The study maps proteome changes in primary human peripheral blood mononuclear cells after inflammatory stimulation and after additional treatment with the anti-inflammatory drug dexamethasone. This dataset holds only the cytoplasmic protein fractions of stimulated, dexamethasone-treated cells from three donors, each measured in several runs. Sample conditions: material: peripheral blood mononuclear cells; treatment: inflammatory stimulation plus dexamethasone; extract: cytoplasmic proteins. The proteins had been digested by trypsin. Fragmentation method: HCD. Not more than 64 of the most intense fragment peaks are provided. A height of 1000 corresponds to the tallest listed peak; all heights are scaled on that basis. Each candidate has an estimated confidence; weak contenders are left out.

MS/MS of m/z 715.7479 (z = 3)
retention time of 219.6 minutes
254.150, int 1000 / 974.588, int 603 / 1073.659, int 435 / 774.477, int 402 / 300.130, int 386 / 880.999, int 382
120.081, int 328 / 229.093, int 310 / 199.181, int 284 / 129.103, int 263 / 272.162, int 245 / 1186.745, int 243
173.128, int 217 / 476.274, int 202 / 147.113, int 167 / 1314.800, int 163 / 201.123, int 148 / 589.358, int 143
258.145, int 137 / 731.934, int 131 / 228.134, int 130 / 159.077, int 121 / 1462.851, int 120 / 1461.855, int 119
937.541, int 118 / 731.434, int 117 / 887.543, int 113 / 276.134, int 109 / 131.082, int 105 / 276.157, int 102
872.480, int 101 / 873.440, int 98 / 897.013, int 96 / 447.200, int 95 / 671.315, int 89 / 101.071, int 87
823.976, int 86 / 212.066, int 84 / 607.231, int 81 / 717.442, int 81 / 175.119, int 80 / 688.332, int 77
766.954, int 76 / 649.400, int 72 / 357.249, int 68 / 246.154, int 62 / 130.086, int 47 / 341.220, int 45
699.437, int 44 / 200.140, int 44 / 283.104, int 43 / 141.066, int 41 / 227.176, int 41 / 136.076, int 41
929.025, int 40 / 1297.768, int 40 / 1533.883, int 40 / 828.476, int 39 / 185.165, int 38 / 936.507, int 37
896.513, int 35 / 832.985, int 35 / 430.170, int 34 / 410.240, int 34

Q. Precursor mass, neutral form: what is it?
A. 2144.222 Da, found by subtracting 1.00728 from the m/z and multiplying the difference by 3.

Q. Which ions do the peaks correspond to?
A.
ion	m/z
y1 +K	147.113
y2 +E	276.157
y4 +SI	476.274
y5 +L	589.358
y6 +K	717.442
y7 +G	774.477
y8 +I	887.543
y9 +S	974.588
y10 +V	1073.659
y11 +L	1186.745
y12 +Q	1314.800
y13 +F	1461.855
y13^2+	731.434
y14^2+ +A	766.954
y15^2+ +N	823.976
y16^2+ +N	880.999
y17^2+ +I	937.541
b2 +AS	159.077
b3 +L	272.162
y1-H2O	129.103
y1-NH3	130.086
y2-H2O	258.145
y6-H2O	699.437
y12-NH3	1297.768
y12-NH3^2+	649.400
y16-NH3^2+	872.480
y17-NH3^2+	929.025
b2-H2O	141.066
b3-H2O	254.150
a2	131.082
internal-SL-CO	173.128
internal-LI-CO	199.181
internal-IN-CO	200.140
internal-SL	201.123
internal-LI	227.176
internal-IN	228.134
internal-NN	229.093
internal-FQ	276.134
internal-NNA	300.130
internal-LIN	341.220
internal-NNAF	447.200
imm(Q)	101.071
imm(F)	120.081
y13^2+ isotope	731.934
y13 isotope	1462.851

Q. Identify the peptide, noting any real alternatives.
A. ASLINNAFQLVSIGKLSIEK
Certainty: near certain